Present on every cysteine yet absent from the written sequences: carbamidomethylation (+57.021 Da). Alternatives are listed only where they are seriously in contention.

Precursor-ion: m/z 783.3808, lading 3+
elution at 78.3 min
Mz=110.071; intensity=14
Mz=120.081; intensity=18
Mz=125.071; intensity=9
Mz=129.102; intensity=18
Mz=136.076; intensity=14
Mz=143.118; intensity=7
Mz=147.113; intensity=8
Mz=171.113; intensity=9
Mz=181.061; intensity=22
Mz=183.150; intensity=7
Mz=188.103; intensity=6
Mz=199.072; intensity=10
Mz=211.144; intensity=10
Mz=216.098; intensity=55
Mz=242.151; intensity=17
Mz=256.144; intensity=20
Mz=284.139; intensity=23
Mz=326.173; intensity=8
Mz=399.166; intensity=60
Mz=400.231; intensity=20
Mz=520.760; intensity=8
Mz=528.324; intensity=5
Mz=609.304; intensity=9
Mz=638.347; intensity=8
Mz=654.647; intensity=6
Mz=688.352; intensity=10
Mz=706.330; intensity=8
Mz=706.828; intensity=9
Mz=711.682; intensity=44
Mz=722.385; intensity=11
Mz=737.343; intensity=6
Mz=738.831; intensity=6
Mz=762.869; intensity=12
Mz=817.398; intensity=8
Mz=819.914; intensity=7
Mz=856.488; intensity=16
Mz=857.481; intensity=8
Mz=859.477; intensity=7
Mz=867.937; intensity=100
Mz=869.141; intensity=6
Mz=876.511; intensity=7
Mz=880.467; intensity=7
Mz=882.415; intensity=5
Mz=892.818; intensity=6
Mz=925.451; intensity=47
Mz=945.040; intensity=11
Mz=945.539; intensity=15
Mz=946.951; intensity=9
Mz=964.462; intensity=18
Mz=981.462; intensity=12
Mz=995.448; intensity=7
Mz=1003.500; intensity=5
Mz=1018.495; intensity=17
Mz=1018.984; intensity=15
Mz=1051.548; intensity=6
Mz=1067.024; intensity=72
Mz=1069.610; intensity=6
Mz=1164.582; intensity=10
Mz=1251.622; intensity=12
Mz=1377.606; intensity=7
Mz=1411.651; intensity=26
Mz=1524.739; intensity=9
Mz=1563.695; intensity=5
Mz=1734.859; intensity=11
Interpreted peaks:
400.231 y3
528.324 y4
688.352 y5
817.398 y6
964.462 y7
1164.582 y9
1251.622 y10
1411.651 y11
706.330 y11++
1524.739 y12
762.869 y12++
1734.859 y14
867.937 y14++
925.451 y15++
1018.495 y16++
1067.024 y17++
711.682 y17+++
216.098 b2
199.072 b2-NH3
188.103 a2
183.150 PL-CO internal
211.144 PL internal
256.144 PW-CO internal
284.139 PW internal
326.173 DPL internal
399.166 PWD internal
609.304 PWDPL internal
722.385 PWDPLI internal
120.081 imm. F
706.828 y11++ M+1
Candidates, best first:
- SQPWDPLICSSIFECKPQR | 0.99
Modified residues: only the fixed ones
Formula: C103H158N28O31S2
Precursor mass error: +5.0 ppm
Matched intensity: 68%
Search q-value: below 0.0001
From protein: TBC1 domain family member 1 (Tbc1d1, Q60949)
Neutral mass: 2347.121 Da
Stretches of unproven order: S1-Q2, P6-L7, S11-I12, P17-R19

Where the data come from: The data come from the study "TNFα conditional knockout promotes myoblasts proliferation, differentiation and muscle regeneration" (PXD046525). Origin (species): Mus musculus. Sample details: material: primary myoblasts; genotype: floxed control (Tnf flox); time: 2 days differentiation; extract: cytoplasmic protein fraction. Digestion protease: trypsin. Fragment spectra were generated by HCD and measured on Orbitrap Exploris 480.